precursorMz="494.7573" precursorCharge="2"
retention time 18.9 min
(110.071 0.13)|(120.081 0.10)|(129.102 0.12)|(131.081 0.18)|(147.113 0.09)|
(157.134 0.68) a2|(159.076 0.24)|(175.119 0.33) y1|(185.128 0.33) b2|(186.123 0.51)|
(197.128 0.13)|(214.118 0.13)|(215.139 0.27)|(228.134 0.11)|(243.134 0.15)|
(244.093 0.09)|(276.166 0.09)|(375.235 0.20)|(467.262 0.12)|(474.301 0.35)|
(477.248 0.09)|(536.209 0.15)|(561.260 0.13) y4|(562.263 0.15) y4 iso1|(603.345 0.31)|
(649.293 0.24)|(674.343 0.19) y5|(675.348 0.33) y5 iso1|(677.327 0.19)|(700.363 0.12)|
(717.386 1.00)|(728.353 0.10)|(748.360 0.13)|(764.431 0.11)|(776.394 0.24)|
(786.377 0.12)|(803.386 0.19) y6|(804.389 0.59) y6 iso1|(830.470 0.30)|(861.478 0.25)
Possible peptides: {"ALELEQER picked at isotope +1": 0.75, "none of these": 0.25}

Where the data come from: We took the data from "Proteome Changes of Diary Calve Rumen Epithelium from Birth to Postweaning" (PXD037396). The sample analysed here came from Bos taurus. The study follows how the rumen epithelium of dairy calves changes in protein make-up from birth to after weaning. Male Holstein calves were sampled at day 0, 30, 60 and 90 of age, five per age. Their rumen epithelium was profiled by label-free shotgun proteomics. Conditions of this sample: strain: Holstein; material: rumen epithelium. Proteins were digested with trypsin. Tandem mass spectra were obtained on Q Exactive HF by means of HCD fragmentation.